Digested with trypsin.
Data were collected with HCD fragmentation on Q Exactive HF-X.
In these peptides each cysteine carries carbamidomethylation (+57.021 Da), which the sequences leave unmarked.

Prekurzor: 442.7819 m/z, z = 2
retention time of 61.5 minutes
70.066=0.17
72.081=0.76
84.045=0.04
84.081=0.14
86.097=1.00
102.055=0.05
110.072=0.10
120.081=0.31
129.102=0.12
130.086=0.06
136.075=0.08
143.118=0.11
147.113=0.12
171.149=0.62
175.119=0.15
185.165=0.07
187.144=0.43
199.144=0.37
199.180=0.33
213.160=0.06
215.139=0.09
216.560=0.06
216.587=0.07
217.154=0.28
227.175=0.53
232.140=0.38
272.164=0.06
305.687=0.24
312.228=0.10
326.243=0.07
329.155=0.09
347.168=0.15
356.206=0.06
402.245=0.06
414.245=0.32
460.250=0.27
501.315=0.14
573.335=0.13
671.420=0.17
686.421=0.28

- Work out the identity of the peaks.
  72.081 -> Imm-V | 86.097 -> Imm-L/I | 171.149 -> a2 | 175.119 -> y1 | 185.165 -> int. VL-CO | 199.144 -> b2 | 199.180 -> int. LL-CO | 213.160 -> int. VL | 227.175 -> int. LL | 232.140 -> y2 | 312.228 -> b3 | 326.243 -> int. VLL | 329.155 -> y3-H2O | 347.168 -> y3 | 460.250 -> y4 | 573.335 -> y5 | 686.421 -> y6

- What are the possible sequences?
  VVLLLN(deam)GR
How sure: high